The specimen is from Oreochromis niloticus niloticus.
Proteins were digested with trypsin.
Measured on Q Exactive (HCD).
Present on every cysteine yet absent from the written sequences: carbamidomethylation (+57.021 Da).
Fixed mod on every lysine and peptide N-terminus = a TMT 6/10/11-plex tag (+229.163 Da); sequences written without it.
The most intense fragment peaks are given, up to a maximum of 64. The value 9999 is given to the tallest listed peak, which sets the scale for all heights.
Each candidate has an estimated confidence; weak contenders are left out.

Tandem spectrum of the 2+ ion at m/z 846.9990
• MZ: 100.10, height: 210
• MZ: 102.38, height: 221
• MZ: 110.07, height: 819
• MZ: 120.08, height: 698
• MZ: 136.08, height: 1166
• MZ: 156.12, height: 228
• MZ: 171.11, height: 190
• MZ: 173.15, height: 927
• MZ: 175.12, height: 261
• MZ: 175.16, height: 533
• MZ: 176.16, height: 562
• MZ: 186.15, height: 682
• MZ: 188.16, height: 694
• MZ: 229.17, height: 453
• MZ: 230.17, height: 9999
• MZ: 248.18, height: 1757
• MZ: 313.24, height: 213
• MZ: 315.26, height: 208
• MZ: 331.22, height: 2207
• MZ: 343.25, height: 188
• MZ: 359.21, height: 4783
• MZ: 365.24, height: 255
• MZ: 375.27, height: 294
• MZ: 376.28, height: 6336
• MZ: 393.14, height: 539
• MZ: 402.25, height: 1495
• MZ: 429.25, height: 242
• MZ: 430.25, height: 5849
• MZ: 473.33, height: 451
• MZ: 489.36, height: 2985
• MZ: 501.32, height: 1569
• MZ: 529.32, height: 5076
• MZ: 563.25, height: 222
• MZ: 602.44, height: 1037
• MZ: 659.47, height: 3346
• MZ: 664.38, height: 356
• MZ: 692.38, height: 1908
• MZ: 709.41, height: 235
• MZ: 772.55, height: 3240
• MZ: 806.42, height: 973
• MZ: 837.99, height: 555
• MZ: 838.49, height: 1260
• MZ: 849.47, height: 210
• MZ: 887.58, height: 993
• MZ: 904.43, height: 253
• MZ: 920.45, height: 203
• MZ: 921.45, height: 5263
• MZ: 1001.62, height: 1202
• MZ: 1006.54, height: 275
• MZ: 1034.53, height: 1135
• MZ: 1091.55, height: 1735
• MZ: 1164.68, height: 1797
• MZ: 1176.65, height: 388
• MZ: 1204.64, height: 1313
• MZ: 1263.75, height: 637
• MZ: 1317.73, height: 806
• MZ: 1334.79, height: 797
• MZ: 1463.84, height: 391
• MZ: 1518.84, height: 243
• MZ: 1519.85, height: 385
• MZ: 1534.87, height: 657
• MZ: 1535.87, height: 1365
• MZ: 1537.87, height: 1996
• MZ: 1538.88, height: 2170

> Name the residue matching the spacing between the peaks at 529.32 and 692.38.
Observed difference: 163.06. Matching residue: tyrosine (Y). Residue mass: 163.06.

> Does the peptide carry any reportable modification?
Negative.

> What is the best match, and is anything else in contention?
EAVYNDIGLLK (prob. 99%)

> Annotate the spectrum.
136.08 Imm-Y; 171.11 AV internal; 230.17 whole tag; 331.22 a1; 359.21 b1; 376.28 y1; 393.14 YND internal; 402.25 a2; 430.25 b2; 489.36 y2; 529.32 b3; 602.44 y3; 659.47 y4; 664.38 a4; 692.38 b4; 772.55 y5; 806.42 b5; 837.99 prec-H2O^2+; 838.49 prec-NH3^2+; 887.58 y6; 904.43 b6-NH3; 921.45 b6; 1001.62 y7; 1006.54 a7; 1034.53 b7; 1091.55 b8; 1164.68 y8; 1176.65 a9; 1204.64 b9; 1263.75 y9; 1317.73 b10; 1334.79 y10

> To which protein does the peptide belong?
trypsin (habp2, A0A669DNA3), residues 591 to 601.

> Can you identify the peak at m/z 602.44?
You are looking at y3 at m/z 602.44, which corresponds to the last 3 residues (LLK), charge 1+.